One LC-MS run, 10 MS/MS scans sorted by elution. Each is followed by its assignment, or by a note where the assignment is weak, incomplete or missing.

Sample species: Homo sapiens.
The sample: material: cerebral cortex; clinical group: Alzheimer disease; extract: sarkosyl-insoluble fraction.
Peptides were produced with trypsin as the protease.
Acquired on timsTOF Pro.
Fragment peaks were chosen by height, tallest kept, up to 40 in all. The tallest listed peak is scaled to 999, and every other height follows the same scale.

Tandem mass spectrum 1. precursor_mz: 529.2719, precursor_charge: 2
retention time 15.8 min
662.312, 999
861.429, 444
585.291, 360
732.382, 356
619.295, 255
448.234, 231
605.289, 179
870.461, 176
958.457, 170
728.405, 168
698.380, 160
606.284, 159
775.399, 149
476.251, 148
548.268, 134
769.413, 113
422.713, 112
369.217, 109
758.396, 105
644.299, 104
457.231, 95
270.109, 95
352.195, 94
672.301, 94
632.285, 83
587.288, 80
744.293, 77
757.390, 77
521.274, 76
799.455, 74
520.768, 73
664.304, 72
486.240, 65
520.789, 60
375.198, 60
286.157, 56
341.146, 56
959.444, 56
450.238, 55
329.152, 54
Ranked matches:
1) VNS[Dehydrated]LGETAER (0.70)
2) GETALHMAAR selected as M+1 (0.15)
Interpreted peaks for the first candidate: 375.198 y3, 422.713 y8^2, 476.251 y4, 587.288 y5-H2O, 605.289 y5, 644.299 y6-H2O, 662.312 y6, 757.390 y7-H2O, 775.399 y7, 958.457 y9

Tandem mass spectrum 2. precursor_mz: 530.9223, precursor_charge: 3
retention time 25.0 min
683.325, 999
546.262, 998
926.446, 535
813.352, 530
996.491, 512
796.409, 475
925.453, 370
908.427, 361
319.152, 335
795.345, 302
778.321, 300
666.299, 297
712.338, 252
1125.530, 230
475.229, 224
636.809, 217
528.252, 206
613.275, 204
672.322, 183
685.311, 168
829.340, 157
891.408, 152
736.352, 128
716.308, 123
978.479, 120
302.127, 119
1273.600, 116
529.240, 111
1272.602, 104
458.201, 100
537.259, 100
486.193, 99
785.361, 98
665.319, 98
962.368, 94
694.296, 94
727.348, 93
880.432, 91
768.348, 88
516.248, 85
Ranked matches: no peptide assigned

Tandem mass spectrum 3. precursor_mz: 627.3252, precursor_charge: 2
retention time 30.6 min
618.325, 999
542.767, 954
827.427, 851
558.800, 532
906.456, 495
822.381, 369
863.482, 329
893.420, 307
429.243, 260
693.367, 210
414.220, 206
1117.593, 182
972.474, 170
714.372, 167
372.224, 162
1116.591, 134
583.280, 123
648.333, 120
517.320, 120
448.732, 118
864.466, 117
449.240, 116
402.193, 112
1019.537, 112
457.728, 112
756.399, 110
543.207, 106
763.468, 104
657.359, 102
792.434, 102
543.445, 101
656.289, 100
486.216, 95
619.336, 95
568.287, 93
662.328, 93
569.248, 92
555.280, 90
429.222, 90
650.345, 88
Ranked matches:
1) HPIDIETSVSR (0.70)
2) something unlisted (0.30)
Interpreted peaks: 558.800 y10^2, 618.325 parent-H2O^2, 906.456 y8, 1019.537 y9, 1116.591 y10, 1117.593 y10+i

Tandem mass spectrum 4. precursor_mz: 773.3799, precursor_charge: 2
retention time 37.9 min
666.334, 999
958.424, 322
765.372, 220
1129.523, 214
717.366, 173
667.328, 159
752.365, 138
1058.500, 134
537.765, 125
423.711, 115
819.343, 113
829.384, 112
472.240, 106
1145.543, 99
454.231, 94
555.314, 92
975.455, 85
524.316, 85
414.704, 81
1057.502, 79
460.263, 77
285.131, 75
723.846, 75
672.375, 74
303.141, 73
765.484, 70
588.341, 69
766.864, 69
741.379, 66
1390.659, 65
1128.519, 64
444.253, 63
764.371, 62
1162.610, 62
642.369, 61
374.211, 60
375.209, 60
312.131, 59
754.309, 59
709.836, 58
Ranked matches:
1) VDSVAVEEQERER (0.99)
Interpreted peaks: 414.704 y6-H2O^2, 423.711 y6^2, 454.231 b5-H2O, 460.263 y3, 472.240 b5, 537.765 y8^2, 666.334 y11^2, 717.366 y5, 723.846 y12^2, 764.371 parent-H2O^2, 829.384 b8, 958.424 y7-NH3, 975.455 y7, 1057.502 y8-NH3, 1128.519 y9-NH3, 1145.543 y9

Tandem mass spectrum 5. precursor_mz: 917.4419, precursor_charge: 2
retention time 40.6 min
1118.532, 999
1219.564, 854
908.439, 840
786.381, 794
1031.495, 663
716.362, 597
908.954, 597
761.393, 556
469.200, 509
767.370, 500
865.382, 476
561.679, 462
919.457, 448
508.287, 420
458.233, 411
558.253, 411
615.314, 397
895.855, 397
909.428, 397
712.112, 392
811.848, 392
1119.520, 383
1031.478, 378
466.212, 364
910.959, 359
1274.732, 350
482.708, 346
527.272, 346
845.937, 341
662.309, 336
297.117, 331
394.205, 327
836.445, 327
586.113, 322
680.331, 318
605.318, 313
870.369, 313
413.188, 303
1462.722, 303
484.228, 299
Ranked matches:
1) SASQGALTSPSVSFSN[Deamidated]HR (0.40)
2) something unlisted (0.60)
Interpreted peaks: 615.314 b7, 716.362 b8, 786.381 y15-NH3^2, 908.439 parent-H2O^2, 1031.495 y9, 1118.532 y10, 1219.564 y11

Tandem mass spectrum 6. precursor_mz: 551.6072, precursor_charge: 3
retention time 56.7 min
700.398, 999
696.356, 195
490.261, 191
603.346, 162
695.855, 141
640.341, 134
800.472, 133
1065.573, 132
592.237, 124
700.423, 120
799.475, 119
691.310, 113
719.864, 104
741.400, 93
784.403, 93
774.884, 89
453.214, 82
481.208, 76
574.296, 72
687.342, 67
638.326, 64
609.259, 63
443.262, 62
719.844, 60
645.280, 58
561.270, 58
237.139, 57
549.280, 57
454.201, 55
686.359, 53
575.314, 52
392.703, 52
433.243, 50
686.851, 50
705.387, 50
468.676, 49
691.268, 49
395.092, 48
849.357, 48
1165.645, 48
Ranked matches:
1) NMQN[Deamidated]VEHVPLSLDR (0.75)
2) N[Deamidated]MQNVEHVPLSLDR (0.10)
3) something unlisted (0.15)
Interpreted peaks for the first candidate: 481.208 int N[Deamidated]VEH, 490.261 y4, 603.346 y5, 640.341 y11^2, 695.855 y12-NH3^2, 696.356 y12-NH3^2+i, 700.398 y6, 799.475 y7, 1065.573 y9

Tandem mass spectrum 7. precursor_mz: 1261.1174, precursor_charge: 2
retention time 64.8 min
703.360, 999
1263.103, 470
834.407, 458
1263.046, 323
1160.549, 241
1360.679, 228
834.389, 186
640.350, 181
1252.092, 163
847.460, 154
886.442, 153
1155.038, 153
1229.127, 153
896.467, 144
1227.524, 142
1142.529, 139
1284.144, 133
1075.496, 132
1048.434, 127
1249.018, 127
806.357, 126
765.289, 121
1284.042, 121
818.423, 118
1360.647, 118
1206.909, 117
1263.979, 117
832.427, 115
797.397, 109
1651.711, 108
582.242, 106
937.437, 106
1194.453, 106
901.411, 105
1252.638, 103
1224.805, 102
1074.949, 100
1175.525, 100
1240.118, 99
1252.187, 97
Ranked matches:
1) FIIGESQAGEQPTQTVMPGQVM[Oxidation]R selected as M+1 (0.55)
2) something unlisted (0.45)
Interpreted peaks: 703.360 y6, 834.389 y7, 886.442 b9-NH3, 937.437 y17^2, 1142.529 b11-H2O, 1160.549 b11, 1252.092 parent-NH3^2, 1360.679 y12

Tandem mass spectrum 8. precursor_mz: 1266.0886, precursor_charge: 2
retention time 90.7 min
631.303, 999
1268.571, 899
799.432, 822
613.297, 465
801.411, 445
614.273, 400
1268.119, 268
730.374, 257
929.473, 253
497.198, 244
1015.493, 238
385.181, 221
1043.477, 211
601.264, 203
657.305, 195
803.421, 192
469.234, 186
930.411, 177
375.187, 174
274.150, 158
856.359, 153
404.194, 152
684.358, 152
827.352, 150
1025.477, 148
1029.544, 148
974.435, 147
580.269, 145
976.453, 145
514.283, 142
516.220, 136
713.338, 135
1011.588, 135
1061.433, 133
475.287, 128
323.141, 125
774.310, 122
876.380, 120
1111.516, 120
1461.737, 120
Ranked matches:
1) VAEDLESEGLMAEEVQAVQQQEV (0.90)
Interpreted peaks: 375.187 y3, 385.181 int QQQ, 613.297 y5-H2O, 614.273 y5-NH3, 631.303 y5, 657.305 b6, 713.338 y6-NH3, 730.374 y6, 801.411 y7, 929.473 y8, 930.411 b9, 1015.493 a10, 1025.477 b10-H2O, 1043.477 b10

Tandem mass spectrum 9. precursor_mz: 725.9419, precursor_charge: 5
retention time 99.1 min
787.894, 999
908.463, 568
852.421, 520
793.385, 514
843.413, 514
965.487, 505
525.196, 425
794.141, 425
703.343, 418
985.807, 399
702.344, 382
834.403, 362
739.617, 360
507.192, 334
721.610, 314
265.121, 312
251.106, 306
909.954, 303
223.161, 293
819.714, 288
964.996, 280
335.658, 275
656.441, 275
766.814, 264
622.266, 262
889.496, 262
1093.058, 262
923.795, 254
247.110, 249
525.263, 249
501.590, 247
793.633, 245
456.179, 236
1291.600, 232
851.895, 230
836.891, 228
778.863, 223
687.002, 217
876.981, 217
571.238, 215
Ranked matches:
1) EYYSEADASHC[Propionamide]IQQILEAVLHC[Propionamide]HQ[Deamidated]M[Oxidation]GVVHR (0.30)
2) EYYSEADASHC[Propionamide]IQQILEAVLHC[Propionamide]HQM[Oxidation]GVVHR selected as M+1 (0.20)
3) something unlisted (0.50)
Interpreted peaks for the first candidate: 265.121 a2, 456.179 b3, 525.196 b4-H2O, 787.894 y13^2, 843.413 y7, 852.421 y14^2, 965.487 y16^2, 1291.600 y10

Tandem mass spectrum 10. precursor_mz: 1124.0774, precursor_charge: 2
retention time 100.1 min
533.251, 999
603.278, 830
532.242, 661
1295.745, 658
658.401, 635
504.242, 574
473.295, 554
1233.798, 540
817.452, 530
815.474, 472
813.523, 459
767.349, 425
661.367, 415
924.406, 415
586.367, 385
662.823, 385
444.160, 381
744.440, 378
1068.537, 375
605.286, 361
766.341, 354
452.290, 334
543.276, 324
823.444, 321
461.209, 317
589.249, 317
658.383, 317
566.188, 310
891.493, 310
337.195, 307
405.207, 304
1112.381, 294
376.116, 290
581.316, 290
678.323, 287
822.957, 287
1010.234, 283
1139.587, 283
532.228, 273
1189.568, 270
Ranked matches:
1) LVC[Trioxidation]PAAYGEPLQAAASALGAAVR (0.35)
2) something unlisted (0.65)
Interpreted peaks: 461.209 b4, 532.242 b5, 586.367 y6, 603.278 b6, 744.440 y8, 766.341 b7, 815.474 y9, 1295.745 y14